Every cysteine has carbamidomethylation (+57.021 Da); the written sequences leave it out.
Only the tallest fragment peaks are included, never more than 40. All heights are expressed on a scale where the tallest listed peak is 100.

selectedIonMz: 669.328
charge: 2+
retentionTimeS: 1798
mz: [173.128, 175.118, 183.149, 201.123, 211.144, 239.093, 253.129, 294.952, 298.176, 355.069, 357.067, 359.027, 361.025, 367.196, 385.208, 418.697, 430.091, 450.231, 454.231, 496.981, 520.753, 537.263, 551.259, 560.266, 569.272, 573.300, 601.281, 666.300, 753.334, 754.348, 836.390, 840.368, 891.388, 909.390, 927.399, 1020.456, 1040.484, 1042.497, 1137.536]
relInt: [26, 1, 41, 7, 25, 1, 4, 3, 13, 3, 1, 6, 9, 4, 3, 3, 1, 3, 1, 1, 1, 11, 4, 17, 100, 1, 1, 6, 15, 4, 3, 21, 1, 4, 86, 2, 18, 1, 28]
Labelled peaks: y(1) = 175.12 | y(4) = 450.23 | y(5) = 537.26 | y(6) = 666.30 | y(7) = 753.33 | y(8) = 840.37 | y(9) = 927.40 | y(10) = 1040.48 | y(11) = 1137.54 | y(11)++ = 569.27 | b(2) = 201.12 | b(3) = 298.18 | y(9)-H2O = 909.39 | y(11)-H2O++ = 560.27 | a(2) = 173.13 | int(IP-CO) = 183.15 | int(IP) = 211.14 | int(PLSS) = 385.21 | int(PLSSSE) = 601.28
Candidate sequences:
1. SIPLSSSESSSTR (0.99)
Elemental formula: C53H92N16O24
Calculated mass: 1336.6470 Da
Share of listed intensity explained: 89%
Order taken from the database: S1-I2, S10-T12

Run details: The sample comes from Homo sapiens. Precursors were fragmented using HCD.